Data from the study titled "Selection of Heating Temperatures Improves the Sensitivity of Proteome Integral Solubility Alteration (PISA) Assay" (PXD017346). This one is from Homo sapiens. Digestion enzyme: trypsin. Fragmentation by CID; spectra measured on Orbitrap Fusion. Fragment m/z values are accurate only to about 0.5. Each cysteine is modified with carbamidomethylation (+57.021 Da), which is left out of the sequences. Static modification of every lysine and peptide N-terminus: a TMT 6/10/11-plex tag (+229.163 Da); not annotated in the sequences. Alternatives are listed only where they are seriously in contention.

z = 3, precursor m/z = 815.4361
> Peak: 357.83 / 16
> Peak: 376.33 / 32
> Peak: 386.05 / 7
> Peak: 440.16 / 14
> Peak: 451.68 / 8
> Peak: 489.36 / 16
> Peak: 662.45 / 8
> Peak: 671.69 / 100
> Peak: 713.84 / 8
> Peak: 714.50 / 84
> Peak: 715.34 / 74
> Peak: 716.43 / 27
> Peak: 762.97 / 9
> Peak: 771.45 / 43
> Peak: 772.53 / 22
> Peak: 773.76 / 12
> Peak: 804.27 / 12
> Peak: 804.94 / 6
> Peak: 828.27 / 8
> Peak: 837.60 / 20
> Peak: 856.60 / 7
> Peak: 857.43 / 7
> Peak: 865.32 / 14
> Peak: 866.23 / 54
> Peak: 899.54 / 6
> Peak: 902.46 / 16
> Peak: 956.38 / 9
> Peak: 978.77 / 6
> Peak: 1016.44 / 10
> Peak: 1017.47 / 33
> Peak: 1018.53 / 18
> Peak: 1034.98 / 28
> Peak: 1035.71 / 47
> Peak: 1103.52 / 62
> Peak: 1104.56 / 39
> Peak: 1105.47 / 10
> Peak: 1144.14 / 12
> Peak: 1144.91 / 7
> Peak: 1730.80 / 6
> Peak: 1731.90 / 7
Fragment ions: 376.33 [y1 +K] | 489.36 [y2 +L] | 357.83 [y4(2+) +PQ] | 771.45 [y5 +G] | 386.05 [y5(2+)] | 902.46 [y6 +M] | 451.68 [y6(2+)] | 1017.47 [y7 +D] | 671.69 [y10(2+) +PNI] | 865.32 [y14(2+)] | 899.54 [b6] | 956.38 [b7 +G] | 1103.52 [b8 +F] | 837.60 [b13(2+)] | 1730.80 [b14 +G] | 866.23 [b14(2+)] | 978.77 [b16(2+) +PQ] | 662.45 [y10-18(2+)] | 856.60 [y14-18(2+)] | 762.97 [b12-18(2+)] | 828.27 [b13-18(2+)] | 714.50 [y4 or b11(2+)] | 772.53 [y5 isotope] | 1018.53 [y7 isotope] | 1104.56 [b8 isotope] | 1731.90 [b14 isotope]
Sequences that fit:
- EDQLPSGFPNIDMGPQLK [almost certain, 99%]
Theoretical neutral mass: 2443.2823 Da
Error: +1.7 ppm
Explained intensity: 70%
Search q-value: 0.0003
Measured neutral mass: 2443.286 Da
Order not shown by the fragments: E1-L4, P5-S6, P9-I11, P15-Q16